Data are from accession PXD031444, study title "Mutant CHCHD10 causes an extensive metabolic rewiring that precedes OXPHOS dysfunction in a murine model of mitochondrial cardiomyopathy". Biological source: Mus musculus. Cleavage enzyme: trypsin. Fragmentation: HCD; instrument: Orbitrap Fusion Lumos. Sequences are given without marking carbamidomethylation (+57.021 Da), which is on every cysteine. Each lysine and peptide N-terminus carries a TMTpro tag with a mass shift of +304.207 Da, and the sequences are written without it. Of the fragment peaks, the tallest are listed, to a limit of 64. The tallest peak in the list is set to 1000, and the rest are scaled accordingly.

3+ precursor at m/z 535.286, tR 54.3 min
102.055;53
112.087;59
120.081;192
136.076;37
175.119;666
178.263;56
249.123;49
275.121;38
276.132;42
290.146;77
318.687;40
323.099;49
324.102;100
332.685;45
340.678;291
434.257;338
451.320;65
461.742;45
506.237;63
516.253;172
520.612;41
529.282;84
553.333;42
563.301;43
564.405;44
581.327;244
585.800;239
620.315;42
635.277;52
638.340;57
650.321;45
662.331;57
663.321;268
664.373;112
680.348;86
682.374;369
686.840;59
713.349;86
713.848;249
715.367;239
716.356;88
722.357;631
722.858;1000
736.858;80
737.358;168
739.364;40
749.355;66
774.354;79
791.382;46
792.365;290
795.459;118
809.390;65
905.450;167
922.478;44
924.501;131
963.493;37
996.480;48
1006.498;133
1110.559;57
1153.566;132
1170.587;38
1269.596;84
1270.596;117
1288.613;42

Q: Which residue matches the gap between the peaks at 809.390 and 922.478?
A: The spacing comes out at 113.088. That corresponds to leucine or isoleucine (L/I), residue mass 113.084.

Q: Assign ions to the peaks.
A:
- 175.119: y1 +R
- 290.146: y2 +D
- 680.348: y5 +FSR
- 340.678: y5^2
- 809.390: y6 +E
- 922.478: y7 +L
- 461.742: y7^2
- 1170.587: y9 +FT
- 585.800: y9^2
- 434.257: b1 +E
- 581.327: b2 +F
- 682.374: b3 +T
- 795.459: b4 +L
- 924.501: b5 +E
- 715.367: b9^2
- 516.253: y4-17
- 662.331: y5-18
- 663.321: y5-17
- 791.382: y6-18
- 792.365: y6-17
- 905.450: y7-17
- 1006.498: y8-17
- 1153.566: y9-17
- 553.333: a2
- 529.282: prec-18^3
- 249.123: internal-FT
- 506.237: internal-FSRD
- 102.055: imm(E)
- 112.087: imm(R-17)
- 120.081: imm(F)

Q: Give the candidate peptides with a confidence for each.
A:
1) EFTLEFSRDR | 99%